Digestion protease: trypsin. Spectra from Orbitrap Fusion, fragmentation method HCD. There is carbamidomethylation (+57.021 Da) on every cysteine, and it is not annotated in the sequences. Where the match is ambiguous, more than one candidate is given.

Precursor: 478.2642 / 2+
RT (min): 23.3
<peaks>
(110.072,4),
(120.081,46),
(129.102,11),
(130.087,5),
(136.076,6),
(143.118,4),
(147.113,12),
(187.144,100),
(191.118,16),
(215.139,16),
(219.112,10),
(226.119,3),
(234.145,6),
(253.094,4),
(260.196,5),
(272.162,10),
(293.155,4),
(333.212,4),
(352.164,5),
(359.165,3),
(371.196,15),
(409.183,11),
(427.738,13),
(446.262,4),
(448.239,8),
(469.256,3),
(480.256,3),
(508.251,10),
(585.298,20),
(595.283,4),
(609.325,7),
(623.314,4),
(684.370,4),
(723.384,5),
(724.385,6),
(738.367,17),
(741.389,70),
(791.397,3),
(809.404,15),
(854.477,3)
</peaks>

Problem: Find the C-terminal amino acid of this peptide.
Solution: That is lysine (K).

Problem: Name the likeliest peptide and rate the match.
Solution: TLGVHDVSK
Estimated probability: 99%

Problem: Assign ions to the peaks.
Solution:
a2 187.144
y7 741.389
y5 585.298
b2 215.139
y7 2+ 371.196
y8 2+ 427.738
y1 147.113
y1-H2O 129.102
internal-GVHD 409.183
b3 272.162
y4 448.239
y2 234.145
y1-NH3 130.087
y7-H2O 723.384
imm. H 110.072
y6 684.370
b6 623.314
y5 2+ 293.155
y3 333.212
internal-HD 253.094
b8-H2O 791.397
precursor-H2O 2+ 469.256
y8 854.477

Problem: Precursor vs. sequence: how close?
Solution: The theoretical m/z is 478.2640, which gives an error of +0.4 ppm.

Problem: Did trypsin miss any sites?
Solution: There are none.

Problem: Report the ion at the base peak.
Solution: The signal at m/z 187.144 corresponds to a2, namely the first 2 residues (TL), charge 1+, minus CO.

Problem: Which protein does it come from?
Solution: Mast cell protease 1 (Mcpt1, P09650), residues 74 to 82.